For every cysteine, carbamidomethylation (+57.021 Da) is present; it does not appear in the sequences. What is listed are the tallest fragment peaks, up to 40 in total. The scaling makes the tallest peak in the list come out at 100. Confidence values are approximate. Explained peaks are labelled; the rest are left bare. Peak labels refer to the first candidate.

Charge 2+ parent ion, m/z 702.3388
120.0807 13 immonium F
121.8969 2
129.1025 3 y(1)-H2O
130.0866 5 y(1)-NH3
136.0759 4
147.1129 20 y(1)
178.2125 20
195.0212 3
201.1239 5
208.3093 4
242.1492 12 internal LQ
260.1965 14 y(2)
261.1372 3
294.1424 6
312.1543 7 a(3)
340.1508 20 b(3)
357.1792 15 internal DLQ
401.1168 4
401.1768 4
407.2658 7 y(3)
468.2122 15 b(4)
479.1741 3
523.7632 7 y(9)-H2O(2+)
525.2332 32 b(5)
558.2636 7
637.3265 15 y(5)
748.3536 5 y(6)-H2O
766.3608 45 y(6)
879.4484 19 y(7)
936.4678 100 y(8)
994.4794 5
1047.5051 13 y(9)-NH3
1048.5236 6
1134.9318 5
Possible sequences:
* [Gln->pyro-Glu]-QDLQGLEDDFIK (0.99)
PTMs: cyclisation to pyroglutamate on the N-terminus
Calculated mass: 1402.6616 Da
Bonds covered: 8 of 11
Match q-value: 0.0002
Measured neutral mass: 1402.663 Da
Stretches of unproven order: Q1-L3

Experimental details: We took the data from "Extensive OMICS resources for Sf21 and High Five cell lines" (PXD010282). Species in the dataset: Spodoptera frugiperda and Trichoplusia ni. The protease used was trypsin. Peaks come from MaxQuant's processed lists, in which most multiply charged fragments are given as 1+.